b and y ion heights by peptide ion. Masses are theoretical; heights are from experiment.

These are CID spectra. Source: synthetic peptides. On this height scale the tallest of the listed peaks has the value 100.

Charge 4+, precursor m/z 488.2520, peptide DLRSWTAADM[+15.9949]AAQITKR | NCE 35
(152.111 1) [y2^2+];
(173.120 1) [y4^3+];
(175.119 6) [y1];
(193.113 1) [b3^2+];
(215.806 1) [y5^3+];
(229.118 4) [b2];
(239.485 1) [y6^3+];
(259.176 1) [y4^2+];
(263.164 2) [y7^3+];
(303.214 2) [y2];
(312.176 3) [y8^3+];
(323.206 2) [y5^2+];
(329.669 10) [b5^2+];
(350.518 9) [y9^3+];
(358.724 10) [y6^2+];
(374.197 32) [y10^3+];
(380.193 34) [b6^2+];
(385.219 4) [b3];
(394.243 9) [y7^2+];
(397.877 33) [y11^3+];
(404.262 2) [y3];
(415.711 18) [b7^2+];
(431.559 25) [y12^3+];
(451.230 55) [b8^2+];
(467.761 26) [y8^2+];
(472.251 22) [b4];
(493.586 3) [y13^3+];
(508.743 4) [b9^2+];
(517.346 2) [y4];
(522.596 3) [y14^3+];
(525.274 69) [y9^2+];
(560.793 80) [y10^2+];
(574.630 26) [y15^3+];
(582.261 8) [b10^2+];
(592.630 2) [b16^3+];
(596.311 100) [y11^2+];
(612.325 9) [y16^3+];
(645.404 6) [y5];
(646.835 42) [y12^2+];
(653.298 8) [b12^2+];
(658.331 11) [b5];
(716.441 2) [y6];
(717.328 2) [b13^2+];
(739.875 1) [y13^2+];
(759.378 10) [b6];
(783.391 1) [y14^2+];
(787.478 1) [y7];
(830.416 7) [b7];
(861.441 1) [y15^2+];
(888.441 1) [b16^2+];
(901.453 1) [b8];
(917.983 1) [y16^2+]

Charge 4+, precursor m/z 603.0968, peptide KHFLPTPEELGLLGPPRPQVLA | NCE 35
(203.139 4) [y2];
(207.118 1) [b3^2+];
(208.460 1) [b5^3+];
(242.143 1) [b6^3+];
(266.161 1) [b2];
(274.494 1) [b7^3+];
(302.207 1) [y3];
(312.187 1) [b5^2+];
(317.508 1) [b8^3+];
(342.214 1) [y6^2+];
(360.522 1) [b9^3+];
(362.711 1) [b6^2+];
(398.217 1) [b10^3+];
(411.237 1) [b7^2+];
(413.230 1) [b3];
(417.224 1) [b11^3+];
(430.266 1) [y4];
(439.266 14) [y8^2+];
(467.777 6) [y9^2+];
(475.758 1) [b8^2+];
(524.319 6) [y10^2+];
(526.314 2) [b4];
(540.280 3) [b9^2+];
(576.322 7) [b16^3+];
(596.822 1) [b10^2+];
(609.372 1) [y12^2+];
(623.366 1) [b5];
(625.332 3) [b11^2+];
(628.356 2) [b17^3+];
(665.914 1) [y13^2+];
(681.874 14) [b12^2+];
(683.420 2) [y6];
(703.393 11) [b19^3+];
(724.414 4) [b6];
(730.435 7) [y14^2+];
(736.416 2) [b20^3+];
(738.417 88) [b13^2+];
(766.927 100) [b14^2+];
(780.473 3) [y7];
(794.956 2) [y15^2+];
(815.454 2) [b15^2+];
(821.467 1) [b7];
(843.483 1) [y16^2+];
(863.980 1) [b16^2+];
(877.525 5) [y8];
(934.547 3) [y9];
(942.031 8) [b17^2+];
(942.533 8) [y18^2+];
(950.509 1) [b8];
(990.557 1) [b18^2+];
(999.075 1) [y19^2+];
(1047.631 1) [y10];
(1054.586 5) [b19^2+];
(1072.609 1) [y20^2+];
(1079.552 1) [b9];
(1104.120 8) [b20^2+];
(1160.662 1) [b21^2+];
(1160.715 1) [y11];
(1192.636 1) [b10];
(1249.658 1) [b11];
(1362.742 1) [b12];
(1475.826 1) [b13];
(1532.847 1) [b14]

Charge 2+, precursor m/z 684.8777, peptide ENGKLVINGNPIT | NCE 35
(233.150 1) [y2];
(244.093 1) [b2];
(301.114 1) [b3];
(321.184 1) [b6^2+];
(330.202 5) [y3];
(377.727 1) [b7^2+];
(429.209 1) [b4];
(444.245 1) [y4];
(463.259 1) [b9^2+];
(501.267 1) [y5];
(520.280 1) [b10^2+];
(534.824 1) [y10^2+];
(542.293 7) [b5];
(563.335 3) [y11^2+];
(568.807 6) [b11^2+];
(615.310 20) [y6];
(620.356 3) [y12^2+];
(625.349 100) [b12^2+];
(641.362 10) [b6];
(728.394 10) [y7];
(754.446 8) [b7];
(827.462 8) [y8];
(868.489 3) [b8];
(925.510 1) [b9];
(940.546 1) [y9];
(1039.553 8) [b10];
(1068.641 1) [y10];
(1125.663 3) [y11];
(1136.606 1) [b11];
(1239.706 1) [y12];
(1249.690 1) [b12]

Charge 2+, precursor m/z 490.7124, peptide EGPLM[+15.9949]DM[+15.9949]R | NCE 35
(175.119 7) [y1];
(187.071 1) [b2];
(284.124 1) [b3];
(292.612 1) [y4^2+];
(322.154 35) [y2];
(349.154 1) [y5^2+];
(397.208 2) [b4];
(397.680 75) [y6^2+];
(426.191 5) [y7^2+];
(437.181 100) [y3];
(544.244 2) [b5];
(584.217 74) [y4];
(659.271 13) [b6];
(697.301 5) [y5];
(794.354 2) [y6];
(806.306 1) [b7];
(851.375 1) [y7]

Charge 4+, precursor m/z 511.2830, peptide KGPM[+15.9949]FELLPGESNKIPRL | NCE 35
(186.124 1) [b2];
(193.132 1) [y3^2+];
(276.508 1) [y7^3+];
(283.176 1) [b3];
(288.203 1) [y2];
(289.144 1) [b5^2+];
(319.522 1) [y8^3+];
(338.529 1) [y9^3+];
(353.665 3) [b6^2+];
(370.742 2) [y6^2+];
(370.880 35) [y10^3+];
(385.256 2) [y3];
(408.575 5) [y11^3+];
(410.207 6) [b7^2+];
(414.259 2) [y7^2+];
(430.212 2) [b4];
(446.270 5) [y12^3+];
(466.749 35) [b8^2+];
(538.307 1) [y14^3+];
(553.292 2) [b15^3+];
(555.817 100) [y10^2+];
(577.280 3) [b5];
(585.643 3) [b16^3+];
(587.319 2) [y15^3+];
(608.308 2) [b11^2+];
(612.359 26) [y11^2+];
(619.669 4) [y16^3+];
(626.435 2) [y5];
(637.677 37) [b17^3+];
(638.677 14) [y17^3+];
(651.824 4) [b12^2+];
(668.901 6) [y12^2+];
(706.323 2) [b6];
(740.478 1) [y6];
(772.893 1) [b14^2+];
(819.407 7) [b7];
(827.510 1) [y7];
(932.491 4) [b8];
(957.511 1) [y17^2+];
(1029.544 1) [b9];
(1086.565 1) [b10];
(1215.608 1) [b11]

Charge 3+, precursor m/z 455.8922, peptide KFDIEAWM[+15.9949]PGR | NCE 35
(165.100 6) [y3^2+];
(175.119 1) [y1];
(232.140 3) [y2];
(238.618 9) [y4^2+];
(276.171 1) [b2];
(317.166 4) [b5^2+];
(329.193 100) [y3];
(331.658 31) [y5^2+];
(352.684 7) [b6^2+];
(367.176 17) [y6^2+];
(391.198 1) [b3];
(431.697 13) [y7^2+];
(445.724 48) [b7^2+];
(476.229 39) [y4];
(488.239 1) [y8^2+];
(504.282 9) [b4];
(519.242 88) [b8^2+];
(545.753 1) [y9^2+];
(567.768 1) [b9^2+];
(596.279 1) [b10^2+];
(619.287 4) [y10^2+];
(633.324 15) [b5];
(662.308 9) [y5];
(704.361 24) [b6];
(733.345 4) [y6];
(862.388 1) [y7];
(890.441 7) [b7];
(1037.476 6) [b8]

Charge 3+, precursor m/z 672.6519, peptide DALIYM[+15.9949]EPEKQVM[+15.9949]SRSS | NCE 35
(187.071 1) [b2];
(193.082 1) [y2];
(292.129 1) [y5^2+];
(300.155 14) [b3];
(341.663 1) [y6^2+];
(349.183 1) [y3];
(405.692 1) [y7^2+];
(413.239 9) [b4];
(436.215 1) [y4];
(469.740 1) [y8^2+];
(534.261 1) [y9^2+];
(576.303 3) [b5];
(582.788 2) [y10^2+];
(583.250 7) [y5];
(603.789 1) [b10^2+];
(647.309 3) [y11^2+];
(682.319 1) [y6];
(717.353 4) [b12^2+];
(720.827 10) [y12^2+];
(723.338 1) [b6];
(790.870 1) [b13^2+];
(802.358 100) [y13^2+];
(810.377 2) [y7];
(834.386 1) [b14^2+];
(852.381 1) [b7];
(858.900 65) [y14^2+];
(912.437 5) [b15^2+];
(915.442 14) [y15^2+];
(938.472 1) [y8];
(949.434 1) [b8];
(955.953 2) [b16^2+];
(1067.515 1) [y9];
(1078.476 1) [b9];
(1164.568 1) [y10];
(1206.571 1) [b10];
(1293.610 1) [y11];
(1334.630 1) [b11];
(1433.698 1) [b12]

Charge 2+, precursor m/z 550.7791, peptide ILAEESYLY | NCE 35
(182.081 52) [y1];
(227.175 6) [b2];
(295.165 17) [y2];
(298.213 2) [b3];
(427.255 4) [b4];
(458.229 9) [y3];
(545.261 1) [y4];
(556.298 1) [b5];
(643.330 7) [b6];
(674.303 8) [y5];
(803.346 2) [y6];
(806.393 20) [b7];
(874.383 6) [y7];
(919.477 100) [b8];
(987.467 1) [y8]

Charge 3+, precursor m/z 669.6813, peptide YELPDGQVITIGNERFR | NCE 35
(293.113 29) [b2];
(322.187 1) [y2];
(361.191 1) [y5^2+];
(389.701 1) [y6^2+];
(406.197 12) [b3];
(446.243 1) [y7^2+];
(478.288 1) [y3];
(496.767 1) [y8^2+];
(503.250 1) [b4];
(553.309 1) [y9^2+];
(602.844 1) [y10^2+];
(618.277 1) [b5];
(675.298 1) [b6];
(695.383 4) [y12^2+];
(721.374 1) [y5];
(752.897 5) [y13^2+];
(801.423 100) [y14^2+];
(857.965 96) [y15^2+];
(902.425 1) [b8];
(922.487 2) [y16^2+];
(992.527 1) [y8];
(1015.509 1) [b9];
(1116.557 1) [b10]

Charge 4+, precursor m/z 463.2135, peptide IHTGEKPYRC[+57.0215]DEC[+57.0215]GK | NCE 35
(147.113 1) [y1];
(204.134 1) [y2];
(205.113 2) [b4^2+];
(251.150 29) [b2];
(304.621 1) [y5^2+];
(308.794 1) [y7^3+];
(352.198 4) [b3];
(361.530 1) [b9^3+];
(363.148 1) [y8^3+];
(364.165 3) [y3];
(382.208 1) [b7^2+];
(384.636 1) [y6^2+];
(395.499 56) [y9^3+];
(409.219 2) [b4];
(414.873 2) [b10^3+];
(438.197 4) [y10^3+];
(453.215 8) [b11^3+];
(462.687 1) [y7^2+];
(493.208 7) [y4];
(496.230 2) [b12^3+];
(500.219 9) [y12^3+];
(533.901 100) [y13^3+];
(538.262 14) [b5];
(544.218 7) [y8^2+];
(549.573 1) [b13^3+];
(568.580 9) [b14^3+];
(579.587 59) [y14^3+];
(592.745 99) [y9^2+];
(608.234 1) [y5];
(621.806 1) [b10^2+];
(656.792 3) [y10^2+];
(666.357 4) [b6];
(679.320 1) [b11^2+];
(721.314 1) [y11^2+];
(743.841 1) [b12^2+];
(768.265 1) [y6];
(800.348 2) [y13^2+];
(924.366 1) [y7]

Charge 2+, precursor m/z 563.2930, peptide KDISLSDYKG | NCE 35
(204.134 5) [y2];
(244.129 4) [b2];
(279.168 1) [b5^2+];
(357.213 8) [b3];
(367.198 65) [y3];
(380.198 1) [b7^2+];
(385.190 1) [y7^2+];
(444.245 3) [b4];
(482.225 3) [y4];
(499.245 1) [y9^2+];
(525.777 4) [b9^2+];
(557.329 5) [b5];
(569.257 3) [y5];
(644.361 3) [b6];
(682.341 5) [y6];
(759.388 100) [b7];
(769.373 16) [y7];
(882.457 15) [y8];
(922.452 35) [b8];
(997.484 32) [y9];
(1050.547 1) [b9]